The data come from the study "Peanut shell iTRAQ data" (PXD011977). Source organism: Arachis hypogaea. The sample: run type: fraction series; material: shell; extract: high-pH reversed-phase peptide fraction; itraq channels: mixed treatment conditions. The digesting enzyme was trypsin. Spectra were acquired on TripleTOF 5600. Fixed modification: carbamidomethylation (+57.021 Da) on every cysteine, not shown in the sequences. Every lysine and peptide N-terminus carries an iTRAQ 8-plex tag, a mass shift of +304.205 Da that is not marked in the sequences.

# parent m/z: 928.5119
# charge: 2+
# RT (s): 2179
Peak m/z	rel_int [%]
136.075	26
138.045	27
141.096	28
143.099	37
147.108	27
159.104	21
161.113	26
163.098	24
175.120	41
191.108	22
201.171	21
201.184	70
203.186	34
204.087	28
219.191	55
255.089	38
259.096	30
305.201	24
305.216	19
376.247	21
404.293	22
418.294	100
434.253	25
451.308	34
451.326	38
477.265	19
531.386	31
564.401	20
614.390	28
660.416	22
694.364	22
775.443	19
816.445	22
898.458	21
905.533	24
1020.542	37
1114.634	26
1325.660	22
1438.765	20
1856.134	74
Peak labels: 136.08: Y immonium, 305.22: intact tag, 418.29: b1, 451.33: y1, 531.39: b2, 614.39: y2, 816.45: y4, 1020.54: y6, 1325.66: y9, 1438.77: y10
Best hit: LIFSAGFSDYK
Est. probability: 0.90
Not ruled out: none
Error: -13.4 ppm; Neutral mass: 1855.009 Da